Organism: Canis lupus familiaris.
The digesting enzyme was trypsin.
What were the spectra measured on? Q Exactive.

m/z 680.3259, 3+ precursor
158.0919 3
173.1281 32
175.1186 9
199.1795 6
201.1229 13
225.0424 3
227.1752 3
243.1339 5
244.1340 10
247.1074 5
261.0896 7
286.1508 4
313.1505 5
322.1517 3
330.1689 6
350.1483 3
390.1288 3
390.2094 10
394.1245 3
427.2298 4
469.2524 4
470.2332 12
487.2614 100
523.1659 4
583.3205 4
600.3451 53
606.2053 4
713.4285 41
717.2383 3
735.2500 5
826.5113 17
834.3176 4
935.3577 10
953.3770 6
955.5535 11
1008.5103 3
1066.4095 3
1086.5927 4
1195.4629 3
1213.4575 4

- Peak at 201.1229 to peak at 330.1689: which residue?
  Gap: 129.0460 | Match: glutamate (E) | Residue mass: 129.0426

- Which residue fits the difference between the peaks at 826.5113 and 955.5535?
  The two peaks differ by 129.0422; this matches glutamate (E), residue mass 129.0426.

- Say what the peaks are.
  [(175.1186, "y1"), (390.2094, "y4"), (487.2614, "y5"), (244.1340, "y5^2"), (600.3451, "y6"), (713.4285, "y7"), (826.5113, "y8"), (955.5535, "y9"), (1086.5927, "y10"), (201.1229, "b2"), (330.1689, "b3"), (953.3770, "b8"), (1213.4575, "b10"), (158.0919, "y1-NH3"), (286.1508, "y3-NH3"), (469.2524, "y5-H2O"), (470.2332, "y5-NH3"), (583.3205, "y6-NH3"), (834.3176, "b7-H2O"), (935.3577, "b8-H2O"), (1066.4095, "b9-H2O"), (173.1281, "a2"), (199.1795, "internal LI-CO"), (227.1752, "internal LI"), (243.1339, "internal EL"), (261.0896, "internal ME"), (313.1505, "internal PSGA"), (394.1245, "internal YDD"), (523.1659, "internal EYDD")]

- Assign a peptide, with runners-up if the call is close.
  TVEYDDETMELILPSGAR
ID confidence: almost certain

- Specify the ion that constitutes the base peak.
  Assignment for m/z 487.2614: y5, i.e. the last 5 residues (PSGAR), charge 1+.

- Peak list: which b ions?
  b2, b3, b8 and b10.

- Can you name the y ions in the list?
  y1, y4, y5, y6, y7, y8, y9 and y10.